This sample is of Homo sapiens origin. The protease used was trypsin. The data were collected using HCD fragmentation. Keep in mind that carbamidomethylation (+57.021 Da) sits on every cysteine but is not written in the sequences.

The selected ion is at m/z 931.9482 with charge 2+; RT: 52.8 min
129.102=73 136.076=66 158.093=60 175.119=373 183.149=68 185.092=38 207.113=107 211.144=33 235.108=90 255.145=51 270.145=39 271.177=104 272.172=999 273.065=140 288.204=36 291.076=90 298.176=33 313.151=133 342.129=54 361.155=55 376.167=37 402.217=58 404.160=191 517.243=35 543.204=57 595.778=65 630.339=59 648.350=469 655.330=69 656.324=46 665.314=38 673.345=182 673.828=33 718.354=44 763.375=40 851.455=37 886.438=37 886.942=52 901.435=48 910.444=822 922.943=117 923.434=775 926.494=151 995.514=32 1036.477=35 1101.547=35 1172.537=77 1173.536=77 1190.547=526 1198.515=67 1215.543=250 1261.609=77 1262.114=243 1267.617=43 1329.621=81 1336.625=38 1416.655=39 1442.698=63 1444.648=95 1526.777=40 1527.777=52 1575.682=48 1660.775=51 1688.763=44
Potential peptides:
- (carb)-SCILRPGGSEDASAMLR, 99%
Chemical formula: C74H127N25O27S2 | Theoretical neutral mass: 1861.8775 Da | Mass error: +2.4 ppm | Bonds covered: 10 of 16 | Protein: Thimet oligopeptidase (THOP1, P52888) | Protein positions: 643-659 | Species: Homo sapiens | Neutral mass: 1861.882 Da | Residues whose order the peaks leave open: S1-C2, P6-G7, G8-E10, A12-A14
Matched peaks: 158.093: y1-NH3+, 175.119: y1+, 271.177: y2-NH3+, 273.065: b2-H2O+, 288.204: y2+, 291.076: b2+, 361.155: int. ASAM, 376.167: a3+, 402.217: y3-NH3+, 404.160: b3+, 517.243: b4+, 543.204: int. PGGSED, 595.778: y12++, 630.339: y6-H2O+, 648.350: y6+, 655.330: b5-H2O+, 656.324: b5-NH3+, 665.314: y13-NH3++, 673.345: b5+, 673.828: y13++, 763.375: y7+, 922.943: p-H2O++, 923.434: p-NH3++, 1036.477: y10+, 1172.537: y12-H2O+, 1173.536: y12-H2O+ M+1, 1190.547: y12+, 1198.515: b11-NH3+, 1215.543: b11+, 1329.621: y13-NH3+, 1416.655: a14+, 1442.698: y14-NH3+, 1444.648: b14+, 1575.682: b15+, 1660.775: a16+, 1688.763: b16+